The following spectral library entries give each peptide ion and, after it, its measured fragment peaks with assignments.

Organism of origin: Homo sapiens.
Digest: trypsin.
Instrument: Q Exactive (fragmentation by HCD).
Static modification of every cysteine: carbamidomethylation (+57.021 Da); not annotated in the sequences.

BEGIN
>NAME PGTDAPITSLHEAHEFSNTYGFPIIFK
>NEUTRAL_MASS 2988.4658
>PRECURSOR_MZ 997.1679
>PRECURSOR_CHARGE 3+
              M/Z RelativeIntensity               ion
          110.072              0.31        immonium H
          120.082              0.37        immonium F
          129.103              0.26            y1-H2O
          147.114              0.27                y1
          155.082              0.29                b2
          183.150              0.21         int PI-CO
          211.145              0.24            int PI
          256.132              0.24                b3
          294.183              0.55                y2
          324.231              0.21           int PII
          325.152              0.39
          353.148              0.38            b4-H2O
          371.159              0.74                b4
          407.267              0.36                y3
          414.201              0.29                a5
          424.186              0.24            b5-H2O
          442.196              0.58                b5
          617.407              0.85                y5
          778.875              0.28            b15^2+
          779.374              0.30        b15^2+ M+1
          821.503              0.31                y7
          850.435              0.21            y14^2+
          878.431              0.22
          966.452              0.31
          984.547              0.22
          991.504              0.25          p-NH3^3+
         1019.006              0.20            y17^2+
         1113.516              0.29            b21^2+
         1170.075              0.27
         1187.058              0.35            b22^2+
         1274.655              1.00            y22^2+
         1275.640              0.65
         1286.689              0.30               y11
         1300.651              0.24
         1310.209              0.26
         1310.673              0.38
         1357.674              0.23
         1358.669              0.25        y24-H2O^2+
         1433.755              0.28               y12
         1562.798              0.21               y13
END
ID confidence: confident, 99%

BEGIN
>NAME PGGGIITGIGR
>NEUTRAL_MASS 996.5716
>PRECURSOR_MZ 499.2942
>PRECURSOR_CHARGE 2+
              M/Z RelativeIntensity               ion
          133.087              1.00
          146.690              0.09
          177.114              0.29
          269.127              0.12                b4
          335.178              0.09
          354.216              0.12                a5
          382.214              0.10                b5
          503.301              0.15                y5
          616.380              0.16                y6
          617.392              0.12
          681.644              0.10
          843.515              0.16                y9
          900.535              0.31               y10
          901.527              0.16
END
ID confidence: confident, 99%

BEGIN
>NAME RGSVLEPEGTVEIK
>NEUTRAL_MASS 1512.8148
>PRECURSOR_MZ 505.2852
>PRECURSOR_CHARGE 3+
              M/Z RelativeIntensity               ion
          110.072              0.12
          129.104              0.24            y1-H2O
          130.087              0.13            y1-NH3
          147.113              0.20                y1
          149.046              0.29
          159.078              0.18            int GT
          167.057              0.15
          175.121              0.27
          199.110              0.16
          260.199              0.25                y2
          281.052              0.12
          283.052              0.17
          299.063              0.28
          301.062              0.34
          303.217              0.24
          345.227              0.15
          361.030              0.18
          400.231              0.60                b4
          417.040              0.35
          436.744              0.45             y8^2+
          458.316              0.14
          485.322              0.29                a5
          488.310              0.13                y4
          513.321              0.60                b5
          514.318              0.17
          544.272              0.15
          595.284              0.13
          613.290              0.20        int PEGTVE
          614.369              0.40                a6
          622.380              0.21
          642.361              1.00                b6
          646.379              0.40                y6
          648.336              0.13
          650.833              0.17
          651.353              0.15
          761.351              0.13
          775.427              0.23                y7
          822.455              0.13
          872.461              0.50                y8
          873.478              0.16
END
ID confidence: fairly confident, 90%